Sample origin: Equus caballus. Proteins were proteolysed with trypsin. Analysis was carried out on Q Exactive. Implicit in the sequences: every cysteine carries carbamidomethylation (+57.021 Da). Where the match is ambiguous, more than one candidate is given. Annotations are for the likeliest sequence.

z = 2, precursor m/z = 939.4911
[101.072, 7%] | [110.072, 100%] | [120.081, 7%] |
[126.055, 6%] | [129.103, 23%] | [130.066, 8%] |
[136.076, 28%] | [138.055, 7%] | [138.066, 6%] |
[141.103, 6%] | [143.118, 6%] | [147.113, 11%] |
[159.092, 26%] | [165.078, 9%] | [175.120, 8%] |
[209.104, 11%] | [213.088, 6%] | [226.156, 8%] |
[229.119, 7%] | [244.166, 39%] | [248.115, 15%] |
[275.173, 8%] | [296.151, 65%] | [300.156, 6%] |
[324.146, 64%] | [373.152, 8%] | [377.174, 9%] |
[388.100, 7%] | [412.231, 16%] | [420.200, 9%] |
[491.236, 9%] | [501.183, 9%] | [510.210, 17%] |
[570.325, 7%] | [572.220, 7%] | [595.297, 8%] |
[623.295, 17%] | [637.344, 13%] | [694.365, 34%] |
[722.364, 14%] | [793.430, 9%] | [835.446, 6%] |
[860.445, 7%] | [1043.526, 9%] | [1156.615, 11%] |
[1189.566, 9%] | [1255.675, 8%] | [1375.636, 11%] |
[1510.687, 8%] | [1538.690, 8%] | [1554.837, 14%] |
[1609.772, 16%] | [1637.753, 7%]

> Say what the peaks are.
  101.072 immonium Q
  110.072 immonium H
  129.103 y1-H2O
  136.076 immonium Y
  147.113 y1
  159.092 immonium W
  209.104 int HA
  229.119 int DL
  275.173 y3
  296.151 a2
  300.156 int ADL
  324.146 b2
  373.152 int WAD
  377.174 b3-H2O
  412.231 y4
  420.200 int GPQH
  491.236 int PQHAG
  510.210 b4
  595.297 a5
  623.295 b5
  637.344 y6
  694.365 y7
  722.364 b6
  793.430 y8
  835.446 b7
  1043.526 y10
  1156.615 y11
  1255.675 y12
  1554.837 y15

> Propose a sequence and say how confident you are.
HWADLVLSYVGPQHAGK (prob. 0.99)

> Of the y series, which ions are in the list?
y1, y3, y4, y6, y7, y8, y10, y11, y12 and y15.

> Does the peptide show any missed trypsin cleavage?
It has none.